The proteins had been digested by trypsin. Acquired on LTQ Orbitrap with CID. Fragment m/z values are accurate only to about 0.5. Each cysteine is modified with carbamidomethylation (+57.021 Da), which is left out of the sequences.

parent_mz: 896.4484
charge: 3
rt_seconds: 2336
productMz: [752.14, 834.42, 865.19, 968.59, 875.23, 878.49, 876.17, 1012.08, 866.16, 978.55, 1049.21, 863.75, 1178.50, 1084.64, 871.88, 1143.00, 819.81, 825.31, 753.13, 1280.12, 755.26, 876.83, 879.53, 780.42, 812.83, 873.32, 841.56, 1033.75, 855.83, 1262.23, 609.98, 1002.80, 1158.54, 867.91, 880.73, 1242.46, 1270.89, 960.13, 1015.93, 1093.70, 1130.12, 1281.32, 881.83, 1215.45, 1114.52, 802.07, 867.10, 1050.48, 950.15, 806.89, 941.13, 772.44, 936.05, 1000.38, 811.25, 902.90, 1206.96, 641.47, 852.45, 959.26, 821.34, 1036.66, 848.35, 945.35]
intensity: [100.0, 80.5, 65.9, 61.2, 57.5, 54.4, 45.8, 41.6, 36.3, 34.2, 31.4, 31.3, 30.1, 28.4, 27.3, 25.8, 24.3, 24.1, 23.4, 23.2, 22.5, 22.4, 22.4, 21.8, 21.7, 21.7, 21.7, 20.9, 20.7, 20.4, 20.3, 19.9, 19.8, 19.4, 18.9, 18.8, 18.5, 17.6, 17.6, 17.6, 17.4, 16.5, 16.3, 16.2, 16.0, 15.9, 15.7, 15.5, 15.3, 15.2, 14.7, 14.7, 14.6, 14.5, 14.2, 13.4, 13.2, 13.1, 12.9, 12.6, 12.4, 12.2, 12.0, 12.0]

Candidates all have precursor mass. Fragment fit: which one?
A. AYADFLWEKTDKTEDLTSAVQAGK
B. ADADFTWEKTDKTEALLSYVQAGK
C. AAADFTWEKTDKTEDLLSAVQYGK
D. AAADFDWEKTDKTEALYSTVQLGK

Candidate B: ADADFTWEKTDKTEALLSYVQAGK.

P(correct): 99%
Assignments: 752.14 [y7] | 865.19 [y8] | 978.55 [y9] | 1049.21 [y10] | 1178.50 [y11] | 1033.75 [y18^2] | 1215.45 [y21^2] | 834.42 [y22^3] | 936.05 [b8] | 755.26 [b13^2] | 819.81 [b14^2] | 968.59 [b17^2] | 1012.08 [b18^2] | 1143.00 [b20^2] | 1270.89 [b23^2] | 753.13 [y7 13C] | 866.16 [y8 13C]